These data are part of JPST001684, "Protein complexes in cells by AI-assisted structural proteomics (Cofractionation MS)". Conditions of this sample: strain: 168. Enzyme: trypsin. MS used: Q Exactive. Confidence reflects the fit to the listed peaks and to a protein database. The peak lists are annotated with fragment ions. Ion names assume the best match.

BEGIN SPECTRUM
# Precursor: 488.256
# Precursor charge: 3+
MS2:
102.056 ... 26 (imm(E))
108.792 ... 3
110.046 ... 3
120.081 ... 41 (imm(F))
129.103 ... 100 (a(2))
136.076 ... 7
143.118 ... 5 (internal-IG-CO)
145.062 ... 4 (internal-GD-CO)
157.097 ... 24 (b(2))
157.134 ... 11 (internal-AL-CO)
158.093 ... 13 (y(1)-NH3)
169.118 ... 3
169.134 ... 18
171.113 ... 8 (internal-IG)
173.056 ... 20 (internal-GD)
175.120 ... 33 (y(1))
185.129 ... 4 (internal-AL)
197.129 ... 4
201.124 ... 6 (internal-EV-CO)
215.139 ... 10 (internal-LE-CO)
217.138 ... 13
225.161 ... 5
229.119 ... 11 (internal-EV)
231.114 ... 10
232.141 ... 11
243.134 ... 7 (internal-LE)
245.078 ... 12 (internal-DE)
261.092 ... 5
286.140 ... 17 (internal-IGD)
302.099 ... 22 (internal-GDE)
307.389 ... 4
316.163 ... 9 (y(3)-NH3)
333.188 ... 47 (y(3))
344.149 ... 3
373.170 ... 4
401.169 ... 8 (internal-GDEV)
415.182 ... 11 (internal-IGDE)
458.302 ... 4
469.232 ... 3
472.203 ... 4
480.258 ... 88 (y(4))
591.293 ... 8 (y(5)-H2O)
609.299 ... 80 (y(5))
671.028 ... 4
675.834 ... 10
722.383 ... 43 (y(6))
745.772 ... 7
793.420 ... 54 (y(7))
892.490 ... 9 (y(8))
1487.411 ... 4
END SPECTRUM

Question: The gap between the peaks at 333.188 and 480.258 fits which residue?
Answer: The peaks are 147.070 apart, matching phenylalanine (F) with residue mass 147.068.

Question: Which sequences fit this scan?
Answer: GVIGDEVALEFGTR (prob. 99%)

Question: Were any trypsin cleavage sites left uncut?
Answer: Missed cleavages: none.